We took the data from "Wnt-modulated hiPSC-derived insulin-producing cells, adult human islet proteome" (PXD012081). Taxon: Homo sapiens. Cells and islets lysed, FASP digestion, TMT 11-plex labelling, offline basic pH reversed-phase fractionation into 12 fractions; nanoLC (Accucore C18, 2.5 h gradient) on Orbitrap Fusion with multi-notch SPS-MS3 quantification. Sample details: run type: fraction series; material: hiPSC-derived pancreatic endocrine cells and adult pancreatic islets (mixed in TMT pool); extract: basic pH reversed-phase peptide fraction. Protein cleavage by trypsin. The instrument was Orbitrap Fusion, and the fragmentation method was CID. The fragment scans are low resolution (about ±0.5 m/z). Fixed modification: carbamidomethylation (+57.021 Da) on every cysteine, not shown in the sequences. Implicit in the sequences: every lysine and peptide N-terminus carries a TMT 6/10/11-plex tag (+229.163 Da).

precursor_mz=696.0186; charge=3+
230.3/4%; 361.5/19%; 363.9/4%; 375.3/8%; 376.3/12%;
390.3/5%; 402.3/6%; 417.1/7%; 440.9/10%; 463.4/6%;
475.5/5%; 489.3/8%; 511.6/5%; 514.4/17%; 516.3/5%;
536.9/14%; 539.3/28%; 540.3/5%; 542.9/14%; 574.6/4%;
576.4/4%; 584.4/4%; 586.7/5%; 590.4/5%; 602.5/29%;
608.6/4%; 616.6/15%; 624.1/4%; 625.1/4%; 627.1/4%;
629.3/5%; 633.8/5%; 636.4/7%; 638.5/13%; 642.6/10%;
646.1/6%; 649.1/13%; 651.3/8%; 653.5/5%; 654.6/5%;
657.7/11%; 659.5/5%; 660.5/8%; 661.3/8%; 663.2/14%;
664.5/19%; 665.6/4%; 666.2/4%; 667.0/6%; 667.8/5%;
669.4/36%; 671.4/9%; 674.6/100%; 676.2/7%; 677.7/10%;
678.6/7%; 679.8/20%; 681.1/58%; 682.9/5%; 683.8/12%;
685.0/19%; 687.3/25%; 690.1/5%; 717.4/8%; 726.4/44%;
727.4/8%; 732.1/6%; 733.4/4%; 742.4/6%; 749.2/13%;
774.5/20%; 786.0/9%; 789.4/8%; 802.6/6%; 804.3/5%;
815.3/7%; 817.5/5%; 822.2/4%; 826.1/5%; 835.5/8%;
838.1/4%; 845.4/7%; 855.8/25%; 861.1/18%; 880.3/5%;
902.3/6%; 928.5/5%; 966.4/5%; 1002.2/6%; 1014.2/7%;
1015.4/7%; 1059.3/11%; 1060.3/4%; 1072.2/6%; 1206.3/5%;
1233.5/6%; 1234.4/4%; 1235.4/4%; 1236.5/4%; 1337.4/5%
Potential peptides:
  GDHPIMM[Oxidation]GFEPLVNQR, probability 95%
Molecular formula: C88[13C]4H145N24[15N]O26S2; Calculated monoisotopic mass: 2085.0339 Da; Mass error: +0.1 ppm; Cleavages seen: 12 of 15; From protein: N-alpha-acetyltransferase 35, NatC auxiliary subunit (NAA35, Q5VZE5); Protein's organism: Homo sapiens; Order taken from the database: G1-D2, N14-R16
Peak identities:
375.3 b5++
402.3 b2
417.1 y3
440.9 b6++
514.4 b7++
516.3 y4
539.3 b3
540.3 b3 isotope
542.9 b8++
616.6 b9++
629.3 y5
636.4 b4
660.5 y11-H2O++
669.4 y11++
681.1 b10++
726.4 y6
727.4 y6 isotope
749.2 b5
774.5 y13++
786.0 b12++
835.5 b13++
880.3 b6